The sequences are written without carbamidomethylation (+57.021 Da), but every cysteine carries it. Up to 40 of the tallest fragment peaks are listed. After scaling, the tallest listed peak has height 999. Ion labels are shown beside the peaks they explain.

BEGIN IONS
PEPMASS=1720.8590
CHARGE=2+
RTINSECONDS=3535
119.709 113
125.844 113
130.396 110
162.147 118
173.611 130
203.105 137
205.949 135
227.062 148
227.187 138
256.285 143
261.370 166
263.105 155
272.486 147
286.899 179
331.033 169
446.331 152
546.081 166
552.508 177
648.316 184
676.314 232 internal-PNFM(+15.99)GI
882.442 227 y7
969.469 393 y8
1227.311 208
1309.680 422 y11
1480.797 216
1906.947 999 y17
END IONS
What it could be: {"GIFVGSGAGLPNFM(+15.99)GIPGENSINILSSNEYLTR": 0.60}
Neutral mass: 3439.703 Da

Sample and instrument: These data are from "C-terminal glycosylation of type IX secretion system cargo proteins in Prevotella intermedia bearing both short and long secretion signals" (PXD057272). The sample derives from Prevotella intermedia ATCC 25611 = DSM 20706. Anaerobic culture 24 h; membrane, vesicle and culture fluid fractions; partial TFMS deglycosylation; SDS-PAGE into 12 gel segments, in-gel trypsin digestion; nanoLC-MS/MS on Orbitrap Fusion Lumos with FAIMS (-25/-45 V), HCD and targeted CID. The sample: strain: ATCC 25611; medium: brain-heart infusion and tryptic soy broth with hemin, vitamin K and cysteine; time: 24 h growth. Enzyme used for proteolysis: trypsin. Recorded on Orbitrap Fusion Lumos.